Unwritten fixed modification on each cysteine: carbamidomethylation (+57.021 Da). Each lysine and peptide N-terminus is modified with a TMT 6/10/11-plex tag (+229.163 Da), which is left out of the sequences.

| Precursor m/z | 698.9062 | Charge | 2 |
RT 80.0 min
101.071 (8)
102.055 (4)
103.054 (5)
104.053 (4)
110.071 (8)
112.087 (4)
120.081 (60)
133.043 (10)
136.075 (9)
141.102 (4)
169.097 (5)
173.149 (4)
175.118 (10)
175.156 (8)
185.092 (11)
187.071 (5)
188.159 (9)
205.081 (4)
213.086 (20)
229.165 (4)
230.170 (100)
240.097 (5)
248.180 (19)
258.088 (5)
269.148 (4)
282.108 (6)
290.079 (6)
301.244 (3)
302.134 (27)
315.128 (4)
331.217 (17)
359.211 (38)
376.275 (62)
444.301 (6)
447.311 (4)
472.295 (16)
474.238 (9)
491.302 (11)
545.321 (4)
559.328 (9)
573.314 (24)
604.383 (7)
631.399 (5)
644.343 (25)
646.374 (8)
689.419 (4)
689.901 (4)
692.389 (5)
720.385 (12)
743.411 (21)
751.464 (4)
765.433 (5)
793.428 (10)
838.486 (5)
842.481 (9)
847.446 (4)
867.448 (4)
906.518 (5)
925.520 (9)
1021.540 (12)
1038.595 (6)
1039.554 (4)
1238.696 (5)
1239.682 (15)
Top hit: ELSSFIDK - confident, 99%
Mods: only the fixed ones
Molecular formula: C58[13C]8H107N11[15N]2O19
Theoretical neutral mass: 1395.8015 Da
Share of listed intensity explained: 51%
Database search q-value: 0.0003
From protein: Vitamin D-binding protein (GC, A0ABI7XRM3)
Species: Felis catus
Fragment annotation:
102.06 Imm-E
120.08 Imm-F
230.17 tag ion
331.22 a1
359.21 b1
376.28 y1
444.30 a2
472.30 b2
491.30 y2
559.33 b3
604.38 y3
689.90 prec-H2O++
765.43 a5
793.43 b5
838.49 y5
906.52 b6
925.52 y6
1021.54 b7
1038.60 y7

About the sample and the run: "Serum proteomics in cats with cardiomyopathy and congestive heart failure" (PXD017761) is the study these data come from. Sample: Felis catus. Recorded for this sample: material: serum. The peptides result from digestion with trypsin. Data acquired on Q Exactive.